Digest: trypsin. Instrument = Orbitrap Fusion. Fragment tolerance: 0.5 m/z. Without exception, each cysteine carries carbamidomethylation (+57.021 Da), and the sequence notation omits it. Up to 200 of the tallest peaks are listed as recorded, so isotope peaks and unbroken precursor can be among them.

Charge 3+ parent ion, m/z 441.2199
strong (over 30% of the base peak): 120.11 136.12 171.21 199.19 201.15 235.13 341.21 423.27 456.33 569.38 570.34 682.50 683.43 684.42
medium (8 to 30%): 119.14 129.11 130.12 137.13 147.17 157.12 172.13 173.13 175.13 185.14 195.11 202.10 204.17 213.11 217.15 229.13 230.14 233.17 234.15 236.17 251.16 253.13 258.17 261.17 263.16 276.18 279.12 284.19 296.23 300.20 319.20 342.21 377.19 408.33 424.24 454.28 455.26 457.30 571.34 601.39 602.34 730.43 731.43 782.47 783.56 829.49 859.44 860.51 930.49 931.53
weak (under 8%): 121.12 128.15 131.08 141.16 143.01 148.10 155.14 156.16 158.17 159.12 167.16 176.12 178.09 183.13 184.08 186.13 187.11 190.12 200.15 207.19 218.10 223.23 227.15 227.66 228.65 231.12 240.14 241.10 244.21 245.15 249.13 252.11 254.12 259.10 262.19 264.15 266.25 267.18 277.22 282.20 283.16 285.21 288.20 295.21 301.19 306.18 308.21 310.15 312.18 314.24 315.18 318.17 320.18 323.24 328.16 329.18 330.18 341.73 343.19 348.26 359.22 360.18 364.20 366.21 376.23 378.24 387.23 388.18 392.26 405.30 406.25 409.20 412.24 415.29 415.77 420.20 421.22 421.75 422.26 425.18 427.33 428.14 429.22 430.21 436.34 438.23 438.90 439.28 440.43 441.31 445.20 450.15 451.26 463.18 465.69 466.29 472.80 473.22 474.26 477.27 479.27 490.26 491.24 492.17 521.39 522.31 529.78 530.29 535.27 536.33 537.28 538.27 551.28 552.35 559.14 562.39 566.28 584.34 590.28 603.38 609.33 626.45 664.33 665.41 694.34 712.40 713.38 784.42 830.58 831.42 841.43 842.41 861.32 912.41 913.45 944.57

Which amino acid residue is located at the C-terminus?
Lysine (K)

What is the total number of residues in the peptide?
Number of residues: 11.

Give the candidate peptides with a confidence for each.
YDLAEEFIGHK (very strong)

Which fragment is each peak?
136.12: imm. Y
120.11: imm. F
171.21: y3²⁺
201.15: y5³⁺
341.21: y3
251.16: a2
147.17: y1
930.49: y8
129.11: y1-H2O
859.44: y7
454.28: y4
730.43: y6
601.39: y5
931.53: y8 13C
279.12: b2
284.19: y2
860.51: y7 13C
731.43: y6 13C
392.26: b3

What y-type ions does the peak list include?
y1, y2, y3, y4, y5, y6, y7 and y8.

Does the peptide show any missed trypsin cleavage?
Zero missed sites.